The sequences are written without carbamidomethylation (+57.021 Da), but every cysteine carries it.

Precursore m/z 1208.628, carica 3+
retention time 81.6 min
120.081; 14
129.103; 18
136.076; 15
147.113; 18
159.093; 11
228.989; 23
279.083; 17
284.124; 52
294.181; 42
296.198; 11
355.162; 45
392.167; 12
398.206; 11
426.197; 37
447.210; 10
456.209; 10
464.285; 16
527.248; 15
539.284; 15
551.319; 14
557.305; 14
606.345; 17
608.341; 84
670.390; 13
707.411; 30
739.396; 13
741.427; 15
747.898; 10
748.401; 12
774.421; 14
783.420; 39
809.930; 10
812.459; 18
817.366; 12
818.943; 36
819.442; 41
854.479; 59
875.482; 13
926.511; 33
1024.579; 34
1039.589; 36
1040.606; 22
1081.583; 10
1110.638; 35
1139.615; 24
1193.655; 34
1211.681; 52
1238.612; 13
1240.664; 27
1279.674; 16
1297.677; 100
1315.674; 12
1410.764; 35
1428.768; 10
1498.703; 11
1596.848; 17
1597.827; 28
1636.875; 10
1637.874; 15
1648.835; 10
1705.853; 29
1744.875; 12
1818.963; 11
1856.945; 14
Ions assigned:
147.113 y1
294.181 y2
464.285 y4
551.319 y5
608.341 y6
707.411 y7
854.479 y8
1024.579 y10
1139.615 y11
1240.664 y12
1297.677 y13
1410.764 y14
1596.848 y15
670.390 b6
741.427 b7
812.459 b8
926.511 b10
1039.589 b11
1110.638 b12
1211.681 b13
1636.875 b18
129.103 y1-18
1279.674 y13-18
1648.835 y33-18(2+)
1193.655 b13-18
279.083 int. MM[Oxidation]
284.124 int. PAD
296.198 int. PVV
355.162 int. PADA
392.167 int. LMM[Oxidation]
426.197 int. PADAA
447.210 int. M[Oxidation]WL
539.284 int. PADAAL
557.305 int. PVVNF
120.081 immonium F
159.093 immonium W
1637.874 b18 M+1
Candidate sequences:
* LPVVNFAAGGIATPADAALMM[Oxidation]WLGTDGIFVGSGIFK - 65%
* LPVVNFAAGGIATPADAALM[Oxidation]MWLGTDGIFVGSGIFK - 30%

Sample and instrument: Sample details: organism: Metallosphaera javensis and Candidatus Micrarchaeota ARM-1; material: whole cells; treatment: co-culture with symbiont ARM-1. Proteolysis: trypsin. MS/MS on Orbitrap Exploris 480, fragmentation by HCD.